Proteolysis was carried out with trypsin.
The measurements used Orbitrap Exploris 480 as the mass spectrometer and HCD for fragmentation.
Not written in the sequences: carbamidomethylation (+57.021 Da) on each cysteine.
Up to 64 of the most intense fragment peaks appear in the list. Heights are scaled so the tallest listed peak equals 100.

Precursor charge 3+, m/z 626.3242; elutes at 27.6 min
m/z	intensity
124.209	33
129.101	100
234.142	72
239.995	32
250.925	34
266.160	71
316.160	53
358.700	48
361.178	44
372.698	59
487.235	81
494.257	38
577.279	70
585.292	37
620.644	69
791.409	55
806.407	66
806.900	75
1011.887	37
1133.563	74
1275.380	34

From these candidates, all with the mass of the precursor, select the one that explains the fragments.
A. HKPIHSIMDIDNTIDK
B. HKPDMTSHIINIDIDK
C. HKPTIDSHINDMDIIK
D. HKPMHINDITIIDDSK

Pick D, HKPMHINDITIIDDSK.

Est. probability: 99%
Fragment annotation:
* 129.10 = y1-H2O
* 234.14 = y2
* 266.16 = b2
* 316.16 = b5++
* 372.70 = b6++
* 487.24 = b8++
* 494.26 = b4
* 577.28 = y5
* 585.29 = b10-H2O++
* 620.64 = parent-NH3+++
* 791.41 = y7
* 806.41 = y14++
* 1133.56 = y10